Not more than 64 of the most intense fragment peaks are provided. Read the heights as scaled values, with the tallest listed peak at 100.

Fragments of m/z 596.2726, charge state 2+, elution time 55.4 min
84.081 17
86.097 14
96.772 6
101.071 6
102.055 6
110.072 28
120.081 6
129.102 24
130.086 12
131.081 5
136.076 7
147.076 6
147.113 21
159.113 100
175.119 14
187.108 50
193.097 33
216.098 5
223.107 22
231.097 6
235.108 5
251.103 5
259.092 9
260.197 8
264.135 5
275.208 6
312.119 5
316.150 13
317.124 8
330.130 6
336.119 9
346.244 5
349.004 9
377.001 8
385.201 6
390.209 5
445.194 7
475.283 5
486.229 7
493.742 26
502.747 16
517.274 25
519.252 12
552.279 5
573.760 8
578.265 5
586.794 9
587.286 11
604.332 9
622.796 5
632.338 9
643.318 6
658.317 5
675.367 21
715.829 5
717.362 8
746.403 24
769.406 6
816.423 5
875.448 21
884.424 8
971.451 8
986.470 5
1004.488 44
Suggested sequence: [+57.0215]-YSDHIEAGSR
Match confidence: 70%
Fragment assignments: immonium L/I = 86.097, immonium E = 102.055, immonium H = 110.072, immonium Y = 136.076, y1 = 175.119, a1 = 193.097, y7 2+ = 385.201, y4 = 390.209, y9 2+ = 486.229, y5 = 519.252, y6 = 632.338, y8 = 884.424, y9 = 971.451

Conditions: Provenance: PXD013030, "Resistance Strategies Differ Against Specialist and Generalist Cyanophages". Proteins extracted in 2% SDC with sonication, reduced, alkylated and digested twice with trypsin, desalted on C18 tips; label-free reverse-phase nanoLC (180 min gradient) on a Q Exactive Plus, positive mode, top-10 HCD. Sample details: organism: Synechococcus; treatment: cyanophage infection. enzyme=trypsin. Frag. method: HCD.